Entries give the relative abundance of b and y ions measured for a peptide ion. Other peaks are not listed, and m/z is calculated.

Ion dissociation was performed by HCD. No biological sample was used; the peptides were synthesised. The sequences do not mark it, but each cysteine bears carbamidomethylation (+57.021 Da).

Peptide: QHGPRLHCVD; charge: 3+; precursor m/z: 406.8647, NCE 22
134.045 <83> y1; 233.113 <53> y2; 266.125 <11> b2; 393.144 <32> y3; 413.725 <38> b7²⁺; 477.235 <75> y8²⁺; 493.741 <100> b8²⁺; 543.275 <13> b9²⁺; 545.764 <45> y9²⁺

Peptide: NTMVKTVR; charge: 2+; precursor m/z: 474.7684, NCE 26
175.119 <49> y1; 216.098 <71> b2; 367.223 <51> y6²⁺; 375.235 <29> y3; 417.747 <60> y7²⁺; 503.330 <59> y4; 602.398 <100> y5; 733.439 <92> y6

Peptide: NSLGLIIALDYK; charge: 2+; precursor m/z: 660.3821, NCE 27
147.113 <3> y1; 202.082 <33> b2; 310.176 <13> y2; 315.166 <32> b3; 372.188 <17> b4; 425.203 <11> y3; 485.272 <12> b5; 538.287 <11> y4; 559.845 <2> y10²⁺; 598.356 <7> b6
609.324 <26> y5; 711.440 <2> b7; 722.408 <49> y6; 782.477 <2> b8; 835.492 <55> y7; 948.576 <20> y8; 1005.598 <100> y9; 1118.682 <30> y10; 1205.714 <2> y11

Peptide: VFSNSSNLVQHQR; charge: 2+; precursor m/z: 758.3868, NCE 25
175.119 <10> y1; 247.144 <16> b2; 303.178 <26> y2; 440.236 <37> y3; 568.295 <50> y4; 591.802 <10> y10²⁺; 635.318 <100> y11²⁺; 667.363 <33> y5; 708.853 <44> y12²⁺; 780.448 <10> y6
849.410 <15> b8; 894.490 <21> y7; 948.479 <7> b9; 981.522 <26> y8; 1068.554 <24> y9; 1182.597 <8> y10; 1213.596 <6> b11; 1269.629 <30> y11

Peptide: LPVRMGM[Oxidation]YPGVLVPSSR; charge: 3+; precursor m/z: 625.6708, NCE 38
175.119 <17> y1; 211.144 <8> b2; 223.622 <7> y4²⁺; 349.183 <5> y3; 401.209 <2> b7²⁺; 446.236 <100> y4; 456.269 <2> y9²⁺; 466.314 <5> b4; 482.741 <4> b8²⁺; 545.304 <35> y5
559.778 <4> b10²⁺; 609.312 <1> b11²⁺; 658.388 <51> y6; 757.457 <11> y7; 801.411 <15> b7; 814.478 <29> y8; 911.531 <37> y9; 964.474 <22> b8; 1118.549 <7> b10; 1217.617 <2> b11

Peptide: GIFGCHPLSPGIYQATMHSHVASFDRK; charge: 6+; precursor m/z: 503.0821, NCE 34
147.113 <68> y1; 171.113 <62> b2; 303.214 <37> y2; 318.181 <9> b3; 326.674 <11> y5²⁺; 395.204 <11> y10³⁺; 472.566 <18> y12³⁺; 480.257 <10> y8²⁺; 485.234 <10> b9²⁺; 496.246 <22> y13³⁺
523.773 <22> y9²⁺; 533.761 <16> b10²⁺; 562.271 <11> b11²⁺; 565.309 <25> y4; 592.302 <50> y10²⁺; 652.341 <68> y5; 657.822 <26> y11²⁺; 682.339 <24> y18³⁺; 708.346 <49> y12²⁺; 723.378 <100> y6
743.865 <42> y13²⁺; 799.893 <22> b15²⁺; 822.447 <33> y7; 959.506 <26> y8; 1046.538 <25> y9; 1066.514 <16> b10; 1066.521 <16> y19²⁺; 1123.535 <23> b11